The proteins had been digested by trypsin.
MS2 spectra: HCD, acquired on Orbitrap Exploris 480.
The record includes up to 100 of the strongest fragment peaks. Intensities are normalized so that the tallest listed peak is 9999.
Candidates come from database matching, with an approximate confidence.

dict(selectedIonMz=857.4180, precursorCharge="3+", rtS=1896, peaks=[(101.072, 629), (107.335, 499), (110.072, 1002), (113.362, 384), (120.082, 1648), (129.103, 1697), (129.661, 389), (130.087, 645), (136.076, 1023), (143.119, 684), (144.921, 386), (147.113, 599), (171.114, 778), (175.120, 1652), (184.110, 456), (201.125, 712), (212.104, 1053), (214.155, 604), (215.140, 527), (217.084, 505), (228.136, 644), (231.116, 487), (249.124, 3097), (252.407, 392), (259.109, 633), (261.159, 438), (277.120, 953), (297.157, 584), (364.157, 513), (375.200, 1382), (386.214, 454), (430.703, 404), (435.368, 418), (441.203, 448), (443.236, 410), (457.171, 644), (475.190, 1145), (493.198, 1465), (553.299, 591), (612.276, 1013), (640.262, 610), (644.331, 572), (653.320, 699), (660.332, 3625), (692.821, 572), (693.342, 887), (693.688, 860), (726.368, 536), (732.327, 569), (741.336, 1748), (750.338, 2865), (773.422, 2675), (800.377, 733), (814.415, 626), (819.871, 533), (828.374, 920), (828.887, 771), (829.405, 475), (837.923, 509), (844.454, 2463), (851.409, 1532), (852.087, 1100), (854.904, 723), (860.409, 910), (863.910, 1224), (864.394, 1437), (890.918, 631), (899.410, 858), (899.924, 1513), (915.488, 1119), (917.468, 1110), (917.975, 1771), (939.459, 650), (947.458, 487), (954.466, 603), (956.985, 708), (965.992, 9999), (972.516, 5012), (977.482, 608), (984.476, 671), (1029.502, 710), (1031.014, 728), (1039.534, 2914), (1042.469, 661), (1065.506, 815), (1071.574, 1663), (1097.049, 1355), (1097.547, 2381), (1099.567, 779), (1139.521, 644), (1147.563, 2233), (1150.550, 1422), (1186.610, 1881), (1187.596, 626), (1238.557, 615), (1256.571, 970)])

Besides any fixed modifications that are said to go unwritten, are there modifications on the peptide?
None.

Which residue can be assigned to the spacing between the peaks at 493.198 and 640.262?
Peak-to-peak difference 147.064; matches phenylalanine (F), residue mass 147.068.

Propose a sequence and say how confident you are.
  EFTDFPPREHQDVGAALGLDAER 99%

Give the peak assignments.
101.072 imm(Q) | 110.072 imm(H) | 120.082 imm(F) | 143.119 int(LG-CO) | 171.114 int(LG) | 175.120 y1 | 217.084 int(TD) | 228.136 int(VGA) | 249.124 a2 | 259.109 b2-H2O | 277.120 b2 | 375.200 y3 | 475.190 b4-H2O | 493.198 b4 | 640.262 b5 | 660.332 y6 | 692.821 b11++ | 726.368 y14++ | 741.336 b12-H2O++ | 750.338 b12++ | 773.422 y7 | 819.871 b14-NH3++ | 828.374 b14++ | 844.454 y8 | 851.409 p-H2O+++ | 854.904 b15-H2O++ | 863.910 b15++ | 899.410 b16++ | 915.488 y9 | 917.468 y17++ | 917.975 y17++ 13C | 947.458 b17-NH3++ | 956.985 y18-H2O++ | 965.992 y18++ | 972.516 y10 | 984.476 b18++ | 1031.014 y19-NH3++ | 1039.534 y19++ | 1071.574 y11 | 1097.049 y20++ | 1097.547 y20++ 13C | 1147.563 y21++ | 1186.610 y12 | 1238.557 b10-H2O | 1256.571 b10

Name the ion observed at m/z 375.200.
At m/z 375.200: y3, corresponding to the last 3 residues (AER), charge 1+.

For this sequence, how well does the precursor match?
That is an error of +4.8 ppm, since the calculated m/z is 857.4139.